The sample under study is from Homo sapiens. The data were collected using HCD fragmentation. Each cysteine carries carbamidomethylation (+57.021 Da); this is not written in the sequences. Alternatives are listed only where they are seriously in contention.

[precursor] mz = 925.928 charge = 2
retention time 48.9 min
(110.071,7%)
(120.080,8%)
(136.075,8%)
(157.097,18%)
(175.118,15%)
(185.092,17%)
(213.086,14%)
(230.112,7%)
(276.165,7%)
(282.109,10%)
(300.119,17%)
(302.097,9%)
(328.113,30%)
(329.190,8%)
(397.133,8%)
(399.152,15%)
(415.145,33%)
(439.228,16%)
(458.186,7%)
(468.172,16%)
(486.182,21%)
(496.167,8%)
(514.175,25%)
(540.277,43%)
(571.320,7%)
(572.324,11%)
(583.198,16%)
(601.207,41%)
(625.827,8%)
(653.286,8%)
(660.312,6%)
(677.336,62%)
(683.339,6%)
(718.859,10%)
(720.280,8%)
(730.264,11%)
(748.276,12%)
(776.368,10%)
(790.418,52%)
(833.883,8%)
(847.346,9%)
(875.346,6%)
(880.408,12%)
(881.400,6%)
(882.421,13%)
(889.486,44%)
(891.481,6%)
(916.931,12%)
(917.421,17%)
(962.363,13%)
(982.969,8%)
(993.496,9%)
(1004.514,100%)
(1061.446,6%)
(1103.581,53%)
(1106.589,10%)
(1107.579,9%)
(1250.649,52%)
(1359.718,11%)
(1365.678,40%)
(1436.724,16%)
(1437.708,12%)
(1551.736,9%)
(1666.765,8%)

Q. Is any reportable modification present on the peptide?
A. Modifications to report: none.

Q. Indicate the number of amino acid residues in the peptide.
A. The peptide is 16 residues long.

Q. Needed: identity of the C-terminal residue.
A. R = arginine.

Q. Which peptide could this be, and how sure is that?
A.
1) SPDDADFVDVLHTYTR (very strong, 99%)

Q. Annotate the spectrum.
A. 110.071 = imm H, 120.080 = imm F, 136.075 = imm Y, 157.097 = a2, 175.118 = y1, 185.092 = b2, 213.086 = internal PD, 276.165 = y2, 282.109 = b3-H2O, 300.119 = b3, 302.097 = internal DDA, 328.113 = internal PDD, 397.133 = b4-H2O, 399.152 = internal PDDA, 415.145 = b4, 439.228 = y3, 458.186 = a5, 468.172 = b5-H2O, 486.182 = b5, 514.175 = internal PDDAD, 540.277 = y4, 583.198 = b6-H2O, 601.207 = b6, 625.827 = y10²⁺, 660.312 = y5-NH3, 677.336 = y5, 683.339 = y11²⁺, 718.859 = y12²⁺, 720.280 = a7, 730.264 = b7-H2O, 748.276 = b7, 776.368 = y13²⁺, 790.418 = y6, 833.883 = y14²⁺, 847.346 = b8, 882.421 = y15²⁺, 889.486 = y7, 916.931 = p-H2O²⁺, 917.421 = p-NH3²⁺, 962.363 = b9, 1004.514 = y8, 1061.446 = b10, 1103.581 = y9, 1250.649 = y10, 1365.678 = y11, 1436.724 = y12, 1551.736 = y13, 1666.765 = y14

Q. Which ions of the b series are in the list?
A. b2, b3, b4, b5, b6, b7, b8, b9 and b10.

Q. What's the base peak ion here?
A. That peak, m/z 1004.514, is y8: the last 8 residues (DVLHTYTR), charge 1+.

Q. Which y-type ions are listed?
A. y1, y2, y3, y4, y5, y6, y7, y8, y9, y10, y11, y12, y13, y14 and y15.